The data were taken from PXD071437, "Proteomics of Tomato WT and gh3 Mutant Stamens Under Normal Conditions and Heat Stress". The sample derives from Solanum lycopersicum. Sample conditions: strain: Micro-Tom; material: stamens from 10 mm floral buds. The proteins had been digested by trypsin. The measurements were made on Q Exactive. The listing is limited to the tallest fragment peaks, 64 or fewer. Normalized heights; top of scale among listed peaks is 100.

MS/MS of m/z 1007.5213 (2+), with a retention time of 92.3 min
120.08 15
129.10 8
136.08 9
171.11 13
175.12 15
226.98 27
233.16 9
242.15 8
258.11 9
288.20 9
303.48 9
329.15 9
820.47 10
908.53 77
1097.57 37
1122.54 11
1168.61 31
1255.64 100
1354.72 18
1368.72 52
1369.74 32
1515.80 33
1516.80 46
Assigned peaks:
ion	m/z
y1	175.12
y2	288.20
y7	820.47
y9	1097.57
y10	1168.61
y11	1255.64
y12	1368.72
y13	1515.80
b2	171.11
b3	242.15
internal EQ	258.11
internal AEQ	329.15
imm F	120.08
imm Y	136.08
y13 M+1	1516.80
ID: VAAEQFISANYSNFAILR
Match probability: 99%
Modified residues: none; Molecular formula: C92H140N24O27; Calculated monoisotopic mass: 2013.0320 Da; Explained intensity: 68%; Bonds covered: 10 of 17; Source protein: RmlD-like substrate binding domain-containing protein (LOC101260376, A0A3Q7EL01); Protein positions: 157-174; Taxon: Solanum lycopersicum